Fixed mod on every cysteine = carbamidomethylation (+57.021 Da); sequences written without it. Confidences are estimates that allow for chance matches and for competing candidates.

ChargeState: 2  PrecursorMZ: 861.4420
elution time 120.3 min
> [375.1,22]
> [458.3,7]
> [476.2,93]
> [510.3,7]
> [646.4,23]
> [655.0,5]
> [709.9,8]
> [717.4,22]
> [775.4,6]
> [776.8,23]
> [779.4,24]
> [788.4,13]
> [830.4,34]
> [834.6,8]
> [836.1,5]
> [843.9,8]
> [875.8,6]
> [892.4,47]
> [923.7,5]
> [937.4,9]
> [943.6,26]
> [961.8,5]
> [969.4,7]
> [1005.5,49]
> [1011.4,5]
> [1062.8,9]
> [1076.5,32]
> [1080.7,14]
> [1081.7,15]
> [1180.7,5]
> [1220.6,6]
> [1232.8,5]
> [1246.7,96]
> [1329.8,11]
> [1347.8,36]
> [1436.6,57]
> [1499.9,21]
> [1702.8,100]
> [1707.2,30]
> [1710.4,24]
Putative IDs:
- GLDEQVHLLAGITPMK (prob. 99%)
Modified residues: none
Error: -28.3 ppm
Matched intensity: 68%
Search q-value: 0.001
From protein: Methylenetetrahydrofolate reductase (metF4, K0N9S6)
Residues: 209-224
Peak assignments: 375.1 (y3), 476.2 (y4), 646.4 (y6), 717.4 (y7), 830.4 (y8), 943.6 (y9), 1080.7 (y10), 1436.6 (y13), 776.8 (y14²⁺), 779.4 (b7), 892.4 (b8), 1005.5 (b9), 1076.5 (b10), 1246.7 (b12), 1347.8 (b13), 788.4 (b15²⁺), 458.3 (y4-H2O), 709.9 (y13-H2O²⁺), 1329.8 (b13-H2O)

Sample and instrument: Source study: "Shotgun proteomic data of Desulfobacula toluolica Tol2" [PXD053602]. Sample origin: Desulfobacula toluolica Tol2. Experimental condition: strain: Tol2; material: cells. Digest: trypsin. Instrument: Bruker Daltonics amaZon series. Fragment m/z values are accurate only to about 0.5.